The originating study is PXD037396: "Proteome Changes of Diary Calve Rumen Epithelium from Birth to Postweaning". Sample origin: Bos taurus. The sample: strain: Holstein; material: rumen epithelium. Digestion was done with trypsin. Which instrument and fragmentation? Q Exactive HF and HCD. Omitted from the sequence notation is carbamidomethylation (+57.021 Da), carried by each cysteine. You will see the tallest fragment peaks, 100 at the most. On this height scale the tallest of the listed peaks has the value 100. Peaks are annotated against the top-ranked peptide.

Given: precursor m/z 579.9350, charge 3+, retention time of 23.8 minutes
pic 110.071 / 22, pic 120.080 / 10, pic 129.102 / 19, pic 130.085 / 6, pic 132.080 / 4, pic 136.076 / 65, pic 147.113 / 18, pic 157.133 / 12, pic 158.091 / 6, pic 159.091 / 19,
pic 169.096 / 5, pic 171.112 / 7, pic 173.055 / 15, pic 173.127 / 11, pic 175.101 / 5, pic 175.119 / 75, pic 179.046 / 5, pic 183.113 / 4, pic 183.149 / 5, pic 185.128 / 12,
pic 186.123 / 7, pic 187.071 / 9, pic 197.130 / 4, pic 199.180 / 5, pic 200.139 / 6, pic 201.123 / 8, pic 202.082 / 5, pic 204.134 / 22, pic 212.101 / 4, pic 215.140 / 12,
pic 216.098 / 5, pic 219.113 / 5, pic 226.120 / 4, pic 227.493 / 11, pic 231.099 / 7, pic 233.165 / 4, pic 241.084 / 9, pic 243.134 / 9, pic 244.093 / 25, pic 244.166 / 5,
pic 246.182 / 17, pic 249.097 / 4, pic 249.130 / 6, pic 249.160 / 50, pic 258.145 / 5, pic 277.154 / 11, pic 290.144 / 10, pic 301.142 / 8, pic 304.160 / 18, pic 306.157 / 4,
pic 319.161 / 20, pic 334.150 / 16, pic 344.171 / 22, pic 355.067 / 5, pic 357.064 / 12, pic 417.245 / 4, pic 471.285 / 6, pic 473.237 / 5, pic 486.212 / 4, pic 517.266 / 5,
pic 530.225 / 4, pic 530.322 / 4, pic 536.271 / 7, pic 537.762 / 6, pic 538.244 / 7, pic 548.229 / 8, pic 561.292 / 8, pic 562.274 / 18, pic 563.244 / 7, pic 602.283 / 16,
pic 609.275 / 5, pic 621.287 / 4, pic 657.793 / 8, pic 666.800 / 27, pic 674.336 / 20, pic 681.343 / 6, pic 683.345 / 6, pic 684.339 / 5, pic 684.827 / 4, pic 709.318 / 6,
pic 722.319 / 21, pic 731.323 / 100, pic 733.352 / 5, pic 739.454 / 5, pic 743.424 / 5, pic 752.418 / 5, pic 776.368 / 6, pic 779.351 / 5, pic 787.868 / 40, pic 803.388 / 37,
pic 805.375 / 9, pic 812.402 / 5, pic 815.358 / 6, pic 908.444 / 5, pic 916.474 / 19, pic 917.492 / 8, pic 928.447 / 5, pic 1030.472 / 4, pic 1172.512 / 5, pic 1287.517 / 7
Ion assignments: 175.12 = y1+ +R | 290.14 = y2+ +D | 548.23 = y4+ +EE | 473.24 = y7++ +LQR | 537.76 = y8++ +E | 602.28 = y9++ +E | 666.80 = y10++ +E | 731.32 = y11++ +E | 787.87 = y12++ +L | 277.15 = b2+ +YL | 158.09 = y1-NH3+ | 530.23 = y4-H2O+ | 815.36 = y6-NH3+ | 928.45 = y7-NH3+ | 657.79 = y10-H2O++ | 722.32 = y11-H2O++ | 779.35 = y12-NH3++ | 249.16 = a2+ | 136.08 = imm. Y
Plausible peptides:
1. YLEEEELQREEDR [0.99]
Chemical formula: C72H112N20O30; Calculated mass: 1736.7853 Da; Precursor mass error: -1.2 ppm; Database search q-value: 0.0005; Observed mass: 1736.783 Da